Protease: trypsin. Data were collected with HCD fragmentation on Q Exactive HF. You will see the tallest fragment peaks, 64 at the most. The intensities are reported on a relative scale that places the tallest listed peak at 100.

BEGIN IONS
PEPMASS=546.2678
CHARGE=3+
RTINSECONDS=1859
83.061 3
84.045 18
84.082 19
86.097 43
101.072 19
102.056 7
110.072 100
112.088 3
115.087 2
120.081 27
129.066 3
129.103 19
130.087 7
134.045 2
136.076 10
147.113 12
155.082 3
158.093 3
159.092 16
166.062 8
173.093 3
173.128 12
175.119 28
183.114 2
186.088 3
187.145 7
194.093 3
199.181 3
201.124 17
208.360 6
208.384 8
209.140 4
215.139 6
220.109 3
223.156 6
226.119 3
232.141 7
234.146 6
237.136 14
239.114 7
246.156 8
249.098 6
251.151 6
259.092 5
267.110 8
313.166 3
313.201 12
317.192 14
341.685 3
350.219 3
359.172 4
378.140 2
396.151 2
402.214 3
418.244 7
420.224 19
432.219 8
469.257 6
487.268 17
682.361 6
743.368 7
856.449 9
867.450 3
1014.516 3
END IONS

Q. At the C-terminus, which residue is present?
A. R (arginine).

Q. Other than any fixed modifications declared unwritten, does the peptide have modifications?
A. No, there is none to report.

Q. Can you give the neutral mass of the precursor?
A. The m/z less the proton mass (1.00728), all multiplied by 3, is 1635.782 Da.

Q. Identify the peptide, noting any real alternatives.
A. HEEVQFGQHLDAAR - confident

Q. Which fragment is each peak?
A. 175.119 -> y1+, 246.156 -> y2+, 317.192 -> y3+, 432.219 -> y4+, 682.361 -> y6+, 341.685 -> y6++, 867.450 -> y8+, 1014.516 -> y9+, 267.110 -> b2+, 396.151 -> b3+, 158.093 -> y1-NH3+, 249.098 -> b2-H2O+, 378.140 -> b3-H2O+, 239.114 -> a2+, 186.088 -> GQ internal, 223.156 -> HL-CO internal, 251.151 -> HL internal, 259.092 -> EE internal, 84.045 -> imm. E-H2O, 86.097 -> imm. L/I, 101.072 -> imm. Q, 102.056 -> imm. E, 110.072 -> imm. H, 112.088 -> imm. R-NH3, 120.081 -> imm. F